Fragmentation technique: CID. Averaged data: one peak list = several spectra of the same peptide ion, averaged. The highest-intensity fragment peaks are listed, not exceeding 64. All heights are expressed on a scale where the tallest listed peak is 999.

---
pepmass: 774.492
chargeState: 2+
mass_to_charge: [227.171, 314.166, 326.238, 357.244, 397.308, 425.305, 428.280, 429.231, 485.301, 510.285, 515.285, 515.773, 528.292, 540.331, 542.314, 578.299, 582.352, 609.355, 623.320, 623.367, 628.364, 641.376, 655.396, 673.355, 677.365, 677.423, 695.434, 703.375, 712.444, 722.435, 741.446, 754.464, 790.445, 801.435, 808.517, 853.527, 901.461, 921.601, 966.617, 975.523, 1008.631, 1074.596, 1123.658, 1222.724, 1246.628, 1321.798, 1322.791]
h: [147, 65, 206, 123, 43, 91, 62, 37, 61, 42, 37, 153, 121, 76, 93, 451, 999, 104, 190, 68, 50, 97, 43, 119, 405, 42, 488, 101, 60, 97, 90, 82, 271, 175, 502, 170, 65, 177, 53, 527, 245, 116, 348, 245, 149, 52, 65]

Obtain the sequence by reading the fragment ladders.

The precursor ion (m/z 774.492, charge 2+) has a neutral mass of 1546.969 Da.

y-ion ladder, read starting at the C-terminus, from H2O plus a proton (19.018):
y ion 357.244: +338.226 = a gap (residues unknown)
y ion 428.280: +71.036 = A
y ion 485.301: +57.021 = G
y ion 582.352: +97.051 = P
y ion 695.434: +113.082 = L/I
y ion 808.517: +113.083 = L/I
y ion 921.601: +113.084 = L/I
y ion 1008.631: +87.030 = S
y ion 1123.658: +115.027 = D
y ion 1222.724: +99.066 = V
y ion 1321.798: +99.074 = V
Beyond the last y ion, up to the whole peptide (MH+): 226.18 = perhaps L/I + L/I

b ions read from the N-terminal end; the starting point is a proton (1.007):
b2 227.171: +226.164 = perhaps L/I + L/I
b3 326.238: +99.067 = V
b4 425.305: +99.067 = V
b5 540.331: +115.026 = D
b ion 853.527: +313.196 = a gap (residues unknown)
b ion 966.617: +113.090 = L/I

Sequence with mass gaps: [226.164]VVDSLLLPGA[338.226]. Each L may be isoleucine.

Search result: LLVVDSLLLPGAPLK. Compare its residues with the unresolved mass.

226.164 = LL (calculated 226.168)
338.226 = PLK (calculated 338.232)
Peptide mass: 1546.970 Da (calculated).

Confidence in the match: very high, 99%
What each peak is: b(2) (227.171) | VVD internal (314.166) | b(3) (326.238) | y(3) (357.244) | a(4) (397.308) | b(4) (425.305) | y(4) (428.280) | DSLL internal (429.231) | y(5) (485.301) | b(5) (540.331) | y(6) (582.352) | b(6)-H2O (609.355) | y(7) (695.434) | b(7)-H2O (722.435) | y(8) (808.517) | b(8) (853.527) | y(9) (921.601) | b(9) (966.617) | y(10) (1008.631) | y(11) (1123.658) | y(12) (1222.724) | y(13) (1321.798) | y(13) 13C (1322.791)